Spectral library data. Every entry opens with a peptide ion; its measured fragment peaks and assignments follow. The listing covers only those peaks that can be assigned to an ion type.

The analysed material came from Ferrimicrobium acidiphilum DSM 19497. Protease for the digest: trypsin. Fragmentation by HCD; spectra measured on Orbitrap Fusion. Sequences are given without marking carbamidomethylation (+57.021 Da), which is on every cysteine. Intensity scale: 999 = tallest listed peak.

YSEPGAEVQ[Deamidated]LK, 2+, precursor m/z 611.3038
129.104=33 (y1-H2O)
136.076=283 (Imm-Y)
223.107=96 (a2)
233.093=328 (b2-H2O)
260.198=60 (y2)
362.136=160 (b3-H2O)
421.736=286 (y8(2+))
488.311=69 (y4)
583.274=109 (int(PGAEVQ[Deamidated]))
617.354=54 (y5)
745.411=184 (y7)
842.465=999 (y8)
953.488=86 (y9-H2O)
971.507=70 (y9)
1058.539=146 (y10)
ID confidence: strong, 95%

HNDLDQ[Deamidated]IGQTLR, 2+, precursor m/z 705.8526
175.120=69 (y1)
230.113=129 (int(QT))
235.082=66 (b2-NH3)
252.109=388 (b2)
367.134=95 (b3)
480.220=120 (b4)
574.332=203 (y5)
595.245=138 (b5)
687.410=106 (y6)
696.845=211 (p-H2O(2+))
697.341=423 (p-NH3(2+))
724.295=131 (b6)
816.460=327 (y7)
931.479=353 (y8)
1044.568=403 (y9)
1159.597=808 (y10)
1256.618=91 (y11-NH3)
1273.637=999 (y11)
ID confidence: very strong, 99%

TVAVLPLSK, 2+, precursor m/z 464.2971
129.102=21 (y1-H2O)
143.118=25 (int(VA-CO))
171.113=33 (int(VA))
173.128=999 (a2)
183.149=16 (int(LP-CO))
201.123=331 (b2)
211.144=17 (int(LP))
234.145=61 (y2)
272.161=83 (b3)
284.198=16 (int(AVL))
298.177=30 (int(PLS))
343.236=11 (a4)
347.229=10 (y3)
371.230=17 (b4)
381.250=18 (int(AVLP))
426.271=33 (y4-H2O)
444.282=459 (y4)
539.355=19 (y5-H2O)
557.366=167 (y5)
581.366=16 (b6)
656.435=132 (y6)
709.462=10 (y7-H2O)
727.471=950 (y7)
826.539=23 (y8)
ID confidence: very strong, 99%

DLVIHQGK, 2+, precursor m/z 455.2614
110.072=37 (Imm-H)
147.112=49 (y1)
201.123=999 (a2)
229.118=727 (b2)
266.125=89 (int(HQ))
315.164=72 (y3-NH3)
328.188=126 (b3)
332.193=239 (y3)
341.207=346 (y6(2+))
397.750=84 (y7(2+))
469.253=531 (y4)
582.337=830 (y5)
681.407=730 (y6)
ID confidence: very strong, 99%

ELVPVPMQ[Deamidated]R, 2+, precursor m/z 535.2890
169.133=87 (int(VP-CO))
175.119=18 (y1)
197.128=85 (int(VP))
215.139=153 (a2)
225.123=46 (b2-H2O)
243.134=324 (b2)
266.631=26 (y4(2+))
296.197=28 (int(VPV))
324.192=20 (b3-H2O)
342.202=41 (b3)
364.692=131 (y6(2+))
414.227=48 (y7(2+))
515.228=19 (y4-NH3)
532.255=283 (y4)
631.323=27 (y5)
711.350=10 (y6-NH3)
728.375=999 (y6)
827.444=78 (y7)
ID confidence: strong, 95%